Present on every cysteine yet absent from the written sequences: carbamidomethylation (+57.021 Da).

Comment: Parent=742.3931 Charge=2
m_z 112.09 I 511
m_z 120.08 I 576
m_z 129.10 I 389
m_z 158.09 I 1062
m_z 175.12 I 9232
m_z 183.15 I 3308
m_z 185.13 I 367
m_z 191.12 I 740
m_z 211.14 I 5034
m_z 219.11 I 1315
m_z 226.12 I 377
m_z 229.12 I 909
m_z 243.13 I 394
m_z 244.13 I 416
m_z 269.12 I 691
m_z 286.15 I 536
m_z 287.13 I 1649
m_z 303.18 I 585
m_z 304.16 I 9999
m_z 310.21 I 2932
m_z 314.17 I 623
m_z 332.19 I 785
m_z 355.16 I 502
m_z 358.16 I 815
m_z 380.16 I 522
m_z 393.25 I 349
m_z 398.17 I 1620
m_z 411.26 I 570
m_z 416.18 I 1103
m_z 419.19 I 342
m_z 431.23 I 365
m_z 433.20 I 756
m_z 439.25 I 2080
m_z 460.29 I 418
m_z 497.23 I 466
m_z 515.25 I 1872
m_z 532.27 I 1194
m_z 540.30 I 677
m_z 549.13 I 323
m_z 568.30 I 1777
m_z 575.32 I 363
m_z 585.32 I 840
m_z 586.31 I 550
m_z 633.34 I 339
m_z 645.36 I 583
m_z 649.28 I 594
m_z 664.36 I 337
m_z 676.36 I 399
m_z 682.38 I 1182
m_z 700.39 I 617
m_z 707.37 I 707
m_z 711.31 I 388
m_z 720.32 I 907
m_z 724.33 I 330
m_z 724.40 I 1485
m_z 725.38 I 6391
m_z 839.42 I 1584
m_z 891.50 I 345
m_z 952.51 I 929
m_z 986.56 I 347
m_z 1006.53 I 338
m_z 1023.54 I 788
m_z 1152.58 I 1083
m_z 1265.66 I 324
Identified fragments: 460.29: y4, 575.32: y5, 676.36: y6, 839.42: y7, 952.51: y8, 1023.54: y9, 1265.66: y11, 633.34: y11^2+, 219.11: b2, 332.19: b3, 532.27: b5, 645.36: b6, 1152.58: b10, 129.10: y1-H2O, 1006.53: y9-NH3, 568.30: b10-NH3^2+, 191.12: a2, 120.08: imm. F
Best hit: FAIEAIYTDKQGK (0.99)
Matched intensity: 17%

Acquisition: The sample derives from Prevotella intermedia ATCC 25611 = DSM 20706. Sample conditions: strain: ATCC 25611; medium: brain-heart infusion and tryptic soy broth with hemin, vitamin K and cysteine; time: 24 h growth. Enzymatic digestion was performed using trypsin. The instrument in this experiment was Orbitrap Fusion Lumos.